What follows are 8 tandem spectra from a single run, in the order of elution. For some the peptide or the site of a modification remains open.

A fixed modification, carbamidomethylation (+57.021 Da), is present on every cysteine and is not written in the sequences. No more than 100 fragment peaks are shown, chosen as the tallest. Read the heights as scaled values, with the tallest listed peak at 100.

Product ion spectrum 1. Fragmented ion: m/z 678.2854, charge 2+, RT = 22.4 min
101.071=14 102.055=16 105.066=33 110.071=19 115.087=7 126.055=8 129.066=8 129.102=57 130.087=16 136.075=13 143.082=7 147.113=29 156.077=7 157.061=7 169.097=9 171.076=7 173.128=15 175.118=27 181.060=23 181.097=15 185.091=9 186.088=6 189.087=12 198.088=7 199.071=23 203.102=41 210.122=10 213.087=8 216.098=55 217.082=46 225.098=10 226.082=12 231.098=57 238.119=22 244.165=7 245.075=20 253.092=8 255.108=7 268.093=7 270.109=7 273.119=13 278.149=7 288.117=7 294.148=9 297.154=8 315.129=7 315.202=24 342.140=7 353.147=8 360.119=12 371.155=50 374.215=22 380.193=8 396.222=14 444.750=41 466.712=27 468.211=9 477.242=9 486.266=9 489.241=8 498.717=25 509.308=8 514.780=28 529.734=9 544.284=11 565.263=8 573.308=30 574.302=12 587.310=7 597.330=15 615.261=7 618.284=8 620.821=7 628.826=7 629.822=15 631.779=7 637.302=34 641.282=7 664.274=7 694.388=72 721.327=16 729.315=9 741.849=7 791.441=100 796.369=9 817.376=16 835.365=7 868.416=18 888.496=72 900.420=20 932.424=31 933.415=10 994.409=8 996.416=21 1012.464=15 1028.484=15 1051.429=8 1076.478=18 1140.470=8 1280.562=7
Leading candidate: SQGSPM[Oxidation]DPM[Dioxidation]VMK
Chance of being right: 35%
Other candidates: SQGSPM[Oxidation]DPMVM[Dioxidation]K [5%]; none of these [60%]
The site of the modification is ambiguous.
Annotated peaks under the best match:
| m/z | ion |
|---|---|
| 101.07 | Q immonium |
| 129.10 | y(1)-H2O |
| 130.09 | y(1)-NH3 |
| 147.11 | y(1) |
| 198.09 | b(2)-H2O |
| 199.07 | b(2)-NH3 |
| 216.10 | b(2) |
| 255.11 | b(3)-H2O |
| 273.12 | b(3) |
| 278.15 | y(2) |
| 342.14 | b(4)-H2O |
| 466.71 | y(8)-CH4SO(2+) |
| 498.72 | y(8)(2+) |
| 637.30 | y(5) |
| 835.37 | y(7)-CH4SO |
| 932.42 | y(8)-CH4SO |
| 996.42 | y(8) |
| 1076.48 | y(10)-CH4SO |
| 1140.47 | y(10) |

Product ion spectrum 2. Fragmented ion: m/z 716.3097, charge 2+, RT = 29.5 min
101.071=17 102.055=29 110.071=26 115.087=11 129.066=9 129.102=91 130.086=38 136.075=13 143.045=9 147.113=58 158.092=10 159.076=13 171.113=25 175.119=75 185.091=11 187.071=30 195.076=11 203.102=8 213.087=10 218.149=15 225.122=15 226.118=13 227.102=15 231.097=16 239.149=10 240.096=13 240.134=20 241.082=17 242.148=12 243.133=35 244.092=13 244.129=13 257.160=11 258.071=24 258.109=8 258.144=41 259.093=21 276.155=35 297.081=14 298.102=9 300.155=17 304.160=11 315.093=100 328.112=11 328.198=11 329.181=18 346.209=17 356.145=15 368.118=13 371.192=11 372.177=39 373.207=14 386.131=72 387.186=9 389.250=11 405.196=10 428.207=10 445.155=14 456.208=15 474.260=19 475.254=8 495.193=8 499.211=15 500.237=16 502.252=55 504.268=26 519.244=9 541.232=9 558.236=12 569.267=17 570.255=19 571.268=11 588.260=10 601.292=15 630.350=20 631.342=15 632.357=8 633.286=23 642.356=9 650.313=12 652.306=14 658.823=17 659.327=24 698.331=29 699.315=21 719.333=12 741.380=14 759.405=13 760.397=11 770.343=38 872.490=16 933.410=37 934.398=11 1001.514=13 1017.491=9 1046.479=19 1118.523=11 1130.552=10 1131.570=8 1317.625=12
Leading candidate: [Formyl]-NDGALYHNNEEK
Chance of being right: 90%
Modified residues: formylation on the N-terminus
Error: -1.0 ppm
Annotated peaks:
| m/z | ion |
|---|---|
| 102.06 | E immonium |
| 110.07 | H immonium |
| 129.10 | y(1)-H2O |
| 130.09 | y(1)-NH3 |
| 136.08 | Y immonium |
| 143.05 | b(1) |
| 147.11 | y(1) |
| 242.15 | int GAL |
| 244.09 | int DGA |
| 258.07 | b(2) |
| 258.14 | y(2)-H2O |
| 276.16 | y(2) |
| 297.08 | b(3)-H2O |
| 315.09 | b(3) |
| 368.12 | b(4)-H2O |
| 386.13 | b(4) |
| 387.19 | y(3)-H2O |
| 405.20 | y(3) |
| 495.19 | int HNNE |
| 499.21 | b(5) |
| 519.24 | y(4) |
| 633.29 | y(5) |
| 770.34 | y(6) |
| 933.41 | y(7) |
| 1046.48 | y(8) |

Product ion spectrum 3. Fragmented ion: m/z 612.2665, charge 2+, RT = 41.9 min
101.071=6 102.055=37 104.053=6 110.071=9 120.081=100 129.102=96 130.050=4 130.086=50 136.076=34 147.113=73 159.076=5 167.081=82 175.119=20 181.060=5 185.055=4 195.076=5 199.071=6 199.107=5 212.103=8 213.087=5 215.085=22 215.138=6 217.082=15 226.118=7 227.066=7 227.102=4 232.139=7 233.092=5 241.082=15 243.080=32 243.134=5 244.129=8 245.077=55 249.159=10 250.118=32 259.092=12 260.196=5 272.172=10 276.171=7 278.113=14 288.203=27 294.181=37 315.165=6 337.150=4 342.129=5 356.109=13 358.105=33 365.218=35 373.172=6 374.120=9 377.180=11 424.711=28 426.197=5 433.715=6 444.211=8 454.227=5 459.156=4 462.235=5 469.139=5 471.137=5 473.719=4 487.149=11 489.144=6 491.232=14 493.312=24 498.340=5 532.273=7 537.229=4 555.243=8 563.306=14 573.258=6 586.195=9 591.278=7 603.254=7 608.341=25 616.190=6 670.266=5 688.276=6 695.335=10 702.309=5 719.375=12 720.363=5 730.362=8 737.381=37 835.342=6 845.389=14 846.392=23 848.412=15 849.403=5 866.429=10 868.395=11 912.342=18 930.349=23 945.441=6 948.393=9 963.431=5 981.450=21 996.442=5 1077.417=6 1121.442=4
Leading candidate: none found

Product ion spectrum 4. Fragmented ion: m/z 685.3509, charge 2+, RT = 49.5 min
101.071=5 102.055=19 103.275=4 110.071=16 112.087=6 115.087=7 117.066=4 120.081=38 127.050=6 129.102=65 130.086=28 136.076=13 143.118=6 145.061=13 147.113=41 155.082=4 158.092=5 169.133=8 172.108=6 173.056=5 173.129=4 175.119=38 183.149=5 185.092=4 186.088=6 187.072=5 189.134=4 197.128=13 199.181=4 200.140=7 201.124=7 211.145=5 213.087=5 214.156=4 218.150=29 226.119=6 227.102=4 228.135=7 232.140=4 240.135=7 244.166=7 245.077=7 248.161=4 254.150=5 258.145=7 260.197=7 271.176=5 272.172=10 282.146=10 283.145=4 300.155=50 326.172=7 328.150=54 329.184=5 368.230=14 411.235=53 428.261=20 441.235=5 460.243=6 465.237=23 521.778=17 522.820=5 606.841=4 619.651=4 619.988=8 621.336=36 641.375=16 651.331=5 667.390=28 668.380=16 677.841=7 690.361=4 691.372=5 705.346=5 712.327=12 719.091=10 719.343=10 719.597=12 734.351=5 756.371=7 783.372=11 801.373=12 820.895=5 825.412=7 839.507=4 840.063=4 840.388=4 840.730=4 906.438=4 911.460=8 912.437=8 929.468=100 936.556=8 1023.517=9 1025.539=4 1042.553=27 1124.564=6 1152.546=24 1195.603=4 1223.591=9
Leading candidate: [Formyl]-EGILPERAEEAK
Chance of being right: 85%
Other candidates: none of these [15%]
Modified residues: formylation on the N-terminus
Error: -0.9 ppm
Annotated peaks:
| m/z | ion |
|---|---|
| 102.06 | E immonium |
| 112.09 | R-NH3 immonium |
| 129.10 | y(1)-H2O |
| 130.09 | y(1)-NH3 |
| 147.11 | y(1) |
| 187.07 | a(2) |
| 200.14 | y(2)-H2O |
| 201.12 | y(2)-NH3 |
| 218.15 | y(2) |
| 300.16 | a(3) |
| 328.15 | b(3) |
| 329.18 | y(3)-H2O |
| 441.24 | b(4) |
| 465.24 | y(8)(2+) |
| 521.78 | y(9)(2+) |
| 712.33 | int PERAEE |
| 911.46 | y(8)-H2O |
| 912.44 | y(8)-NH3 |
| 929.47 | y(8) |
| 1023.52 | b(9) |
| 1042.55 | y(9) |
| 1124.56 | a(10) |
| 1152.55 | b(10) |
| 1223.59 | b(11) |

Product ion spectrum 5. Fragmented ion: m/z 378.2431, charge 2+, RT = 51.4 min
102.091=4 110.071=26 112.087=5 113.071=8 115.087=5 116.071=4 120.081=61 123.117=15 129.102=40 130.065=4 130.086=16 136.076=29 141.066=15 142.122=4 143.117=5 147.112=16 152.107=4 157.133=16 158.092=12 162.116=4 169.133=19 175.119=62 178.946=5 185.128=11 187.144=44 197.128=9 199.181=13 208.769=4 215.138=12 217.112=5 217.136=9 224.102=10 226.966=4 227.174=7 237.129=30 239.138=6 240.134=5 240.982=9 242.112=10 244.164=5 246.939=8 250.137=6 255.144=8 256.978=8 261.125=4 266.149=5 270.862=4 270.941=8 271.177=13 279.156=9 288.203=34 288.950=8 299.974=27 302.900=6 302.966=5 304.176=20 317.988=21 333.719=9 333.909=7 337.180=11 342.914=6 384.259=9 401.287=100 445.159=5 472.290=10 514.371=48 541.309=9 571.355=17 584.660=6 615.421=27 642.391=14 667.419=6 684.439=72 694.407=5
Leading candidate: AS[Dehydrated]TLILR
Chance of being right: 90%
Modified residues: dehydration on S2
Error: +2.0 ppm
Annotated peaks:
| m/z | ion |
|---|---|
| 112.09 | R-NH3 immonium |
| 113.07 | a(2) |
| 141.07 | b(2) |
| 158.09 | y(1)-NH3 |
| 175.12 | y(1) |
| 224.10 | b(3)-H2O |
| 242.11 | b(3) |
| 271.18 | y(2)-NH3 |
| 288.20 | y(2) |
| 333.72 | y(6)-H2O(2+) |
| 384.26 | y(3)-NH3 |
| 401.29 | y(3) |
| 514.37 | y(4) |
| 615.42 | y(5) |
| 667.42 | y(6)-NH3 |
| 684.44 | y(6) |

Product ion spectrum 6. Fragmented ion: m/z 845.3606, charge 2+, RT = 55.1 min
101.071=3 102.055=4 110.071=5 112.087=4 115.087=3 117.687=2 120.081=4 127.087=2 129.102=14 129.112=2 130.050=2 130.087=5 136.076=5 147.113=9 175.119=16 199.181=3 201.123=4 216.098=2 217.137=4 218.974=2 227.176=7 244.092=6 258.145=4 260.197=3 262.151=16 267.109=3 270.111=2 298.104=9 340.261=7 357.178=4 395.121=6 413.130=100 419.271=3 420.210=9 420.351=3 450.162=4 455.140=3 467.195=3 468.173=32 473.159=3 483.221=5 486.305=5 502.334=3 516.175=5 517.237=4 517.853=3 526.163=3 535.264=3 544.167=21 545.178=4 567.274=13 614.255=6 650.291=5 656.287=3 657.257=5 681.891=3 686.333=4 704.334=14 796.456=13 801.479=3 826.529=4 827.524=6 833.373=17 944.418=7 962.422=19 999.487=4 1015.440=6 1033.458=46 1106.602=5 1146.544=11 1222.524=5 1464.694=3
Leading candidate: EGED[Dehydrated]MIAEEHFGSEK
Chance of being right: 40%
Other candidates: EGE[Dehydrated]DMIAEEHFGSEK [30%]; E[Dehydrated]GEDMIAEEHFGSEK [20%]
The site of the modification is ambiguous.
Annotated peaks under the best match:
| m/z | ion |
|---|---|
| 102.06 | a(1) |
| 110.07 | H immonium |
| 120.08 | F immonium |
| 129.10 | y(1)-H2O |
| 130.09 | y(1)-NH3 |
| 147.11 | y(1) |
| 258.15 | y(2)-H2O |
| 267.11 | int EH |
| 298.10 | b(3)-H2O |
| 395.12 | b(4)-H2O |
| 413.13 | b(4) |
| 420.21 | y(4) |
| 516.18 | a(5) |
| 517.24 | y(9)(2+) |
| 526.16 | b(5)-H2O |
| 544.17 | b(5) |
| 567.27 | y(5) |
| 657.26 | b(6) |
| 686.33 | y(6)-H2O |
| 704.33 | y(6) |
| 833.37 | y(7) |
| 944.42 | y(8)-H2O |
| 962.42 | y(8) |
| 1015.44 | y(9)-H2O |
| 1033.46 | y(9) |
| 1146.54 | y(10) |

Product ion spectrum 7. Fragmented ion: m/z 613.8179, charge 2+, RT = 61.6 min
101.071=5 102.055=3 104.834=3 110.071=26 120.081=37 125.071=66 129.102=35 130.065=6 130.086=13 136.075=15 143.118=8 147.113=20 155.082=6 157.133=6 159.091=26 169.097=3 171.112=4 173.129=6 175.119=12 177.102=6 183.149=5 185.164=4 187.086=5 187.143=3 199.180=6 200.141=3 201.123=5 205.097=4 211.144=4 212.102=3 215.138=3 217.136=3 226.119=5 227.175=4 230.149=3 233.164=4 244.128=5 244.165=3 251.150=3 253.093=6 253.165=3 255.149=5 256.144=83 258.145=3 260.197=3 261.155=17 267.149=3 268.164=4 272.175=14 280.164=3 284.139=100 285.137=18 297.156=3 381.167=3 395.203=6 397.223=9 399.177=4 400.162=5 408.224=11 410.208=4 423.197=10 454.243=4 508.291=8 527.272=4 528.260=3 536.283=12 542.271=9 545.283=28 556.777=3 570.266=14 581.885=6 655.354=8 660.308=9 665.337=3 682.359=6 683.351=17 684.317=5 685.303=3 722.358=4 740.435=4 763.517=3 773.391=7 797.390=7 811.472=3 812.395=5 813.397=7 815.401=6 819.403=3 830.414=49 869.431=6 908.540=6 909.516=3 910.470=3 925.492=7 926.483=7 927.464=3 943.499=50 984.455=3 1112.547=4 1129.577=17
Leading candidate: PWLGLDHFNK
Chance of being right: 99%
Modified residues: none
Error: -2.6 ppm
Annotated peaks:
| m/z | ion |
|---|---|
| 110.07 | H immonium |
| 120.08 | F immonium |
| 129.10 | y(1)-H2O |
| 130.09 | y(1)-NH3 |
| 143.12 | int LG-CO |
| 147.11 | y(1) |
| 159.09 | W immonium |
| 171.11 | int LG |
| 244.13 | y(2)-NH3 |
| 253.09 | int DH |
| 256.14 | a(2) |
| 261.16 | y(2) |
| 284.14 | b(2) |
| 397.22 | b(3) |
| 399.18 | int HFN |
| 400.16 | int DHF |
| 408.22 | y(3) |
| 410.21 | b(7)(2+) |
| 423.20 | int GLDH |
| 454.24 | b(4) |
| 527.27 | y(4)-H2O |
| 528.26 | y(4)-NH3 |
| 545.28 | y(4) |
| 556.78 | y(9)-NH3(2+) |
| 660.31 | y(5) |
| 682.36 | b(6) |
| 773.39 | y(6) |
| 830.41 | y(7) |
| 925.49 | y(8)-H2O |
| 943.50 | y(8) |
| 1112.55 | y(9)-NH3 |
| 1129.58 | y(9) |

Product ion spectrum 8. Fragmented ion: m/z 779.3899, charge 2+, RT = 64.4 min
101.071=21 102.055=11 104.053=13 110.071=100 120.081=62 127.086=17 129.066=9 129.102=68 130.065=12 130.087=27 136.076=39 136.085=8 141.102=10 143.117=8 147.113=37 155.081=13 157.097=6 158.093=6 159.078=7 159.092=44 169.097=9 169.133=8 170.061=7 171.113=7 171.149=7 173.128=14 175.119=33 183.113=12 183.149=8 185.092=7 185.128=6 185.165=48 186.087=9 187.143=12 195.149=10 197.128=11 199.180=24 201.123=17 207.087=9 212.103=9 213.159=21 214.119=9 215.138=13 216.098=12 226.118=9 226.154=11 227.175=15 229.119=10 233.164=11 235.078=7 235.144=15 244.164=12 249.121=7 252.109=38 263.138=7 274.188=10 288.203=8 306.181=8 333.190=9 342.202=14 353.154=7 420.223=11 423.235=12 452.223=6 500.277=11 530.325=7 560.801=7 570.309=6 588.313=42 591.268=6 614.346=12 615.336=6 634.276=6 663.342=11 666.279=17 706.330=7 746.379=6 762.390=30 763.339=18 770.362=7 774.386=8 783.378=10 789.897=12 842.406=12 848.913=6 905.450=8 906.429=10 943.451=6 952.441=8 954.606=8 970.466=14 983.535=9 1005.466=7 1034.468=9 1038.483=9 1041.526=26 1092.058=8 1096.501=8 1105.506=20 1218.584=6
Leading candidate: HNTVLM[Oxidation]AWPASWK picked at isotope +1
Chance of being right: 99%
Modified residues: oxidation on M6
Annotated peaks:
| m/z | ion |
|---|---|
| 104.05 | M immonium |
| 110.07 | H immonium |
| 129.10 | y(1)-H2O |
| 130.09 | y(1)-NH3 |
| 147.11 | y(1) |
| 159.09 | W immonium |
| 235.08 | b(2)-NH3 |
| 252.11 | b(2) |
| 333.19 | y(2) |
| 353.15 | b(3) |
| 420.22 | y(3) |
| 452.22 | b(4) |
| 570.31 | y(5)-H2O |
| 588.31 | y(5) |
| 770.36 | precursor-NH3(2+) |
| 774.39 | y(6) |
| 783.38 | b(7) |
| 952.44 | b(8)-NH3 |

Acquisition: The sample is from Homo sapiens. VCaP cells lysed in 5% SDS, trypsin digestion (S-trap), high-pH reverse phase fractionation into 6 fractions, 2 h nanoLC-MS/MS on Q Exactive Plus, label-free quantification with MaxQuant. Experimental condition: strain: VCaP; material: prostate cancer cell line. Proteolytic enzyme: trypsin. Fragmentation was carried out by HCD, with Q Exactive Plus as the instrument.